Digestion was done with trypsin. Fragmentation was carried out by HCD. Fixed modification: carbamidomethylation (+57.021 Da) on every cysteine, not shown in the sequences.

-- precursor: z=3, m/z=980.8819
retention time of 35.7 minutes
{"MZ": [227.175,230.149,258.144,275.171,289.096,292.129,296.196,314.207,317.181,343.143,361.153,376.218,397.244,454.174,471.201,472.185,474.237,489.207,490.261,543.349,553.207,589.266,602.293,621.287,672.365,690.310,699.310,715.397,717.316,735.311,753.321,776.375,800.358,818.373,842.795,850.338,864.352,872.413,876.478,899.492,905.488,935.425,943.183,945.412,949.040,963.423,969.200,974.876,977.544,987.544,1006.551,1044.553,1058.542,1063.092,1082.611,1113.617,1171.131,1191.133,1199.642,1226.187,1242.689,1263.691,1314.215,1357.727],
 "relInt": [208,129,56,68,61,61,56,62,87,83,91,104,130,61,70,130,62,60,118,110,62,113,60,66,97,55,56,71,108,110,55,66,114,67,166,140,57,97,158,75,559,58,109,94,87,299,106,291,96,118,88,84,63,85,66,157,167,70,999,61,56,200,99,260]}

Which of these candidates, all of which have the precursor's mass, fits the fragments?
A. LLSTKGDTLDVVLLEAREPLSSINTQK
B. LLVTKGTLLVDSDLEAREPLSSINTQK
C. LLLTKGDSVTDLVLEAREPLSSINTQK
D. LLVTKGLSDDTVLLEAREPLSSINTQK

LLSTKGDTLDVVLLEAREPLSSINTQK, listed as A. Matched b and y ions per candidate: 23 for A, 10 for B, 11 for C and 12 for D.

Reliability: 99%
Matched peaks:
m/z 275.171: y2+
m/z 376.218: y3+
m/z 490.261: y4+
m/z 987.544: y9+
m/z 672.365: y12++
m/z 949.040: y17++
m/z 1006.551: y18++
m/z 1063.092: y19++
m/z 1113.617: y20++
m/z 1171.131: y21++
m/z 1199.642: y22++
m/z 1263.691: y23++
m/z 1314.215: y24++
m/z 876.478: y24+++
m/z 1357.727: y25++
m/z 905.488: y25+++
m/z 943.183: y26+++
m/z 227.175: b2+
m/z 314.207: b3+
m/z 543.349: b5+
m/z 715.397: b7+
m/z 1044.553: b10+
m/z 1242.689: b12+
m/z 977.544: b18++
m/z 1082.611: b20++
m/z 1226.187: b23++
m/z 258.144: y2-NH3+
m/z 1191.133: y22-NH3++
m/z 296.196: b3-H2O+
m/z 397.244: b4-H2O+
m/z 974.876: p-H2O+++
m/z 230.149: internal TK
m/z 317.181: internal STK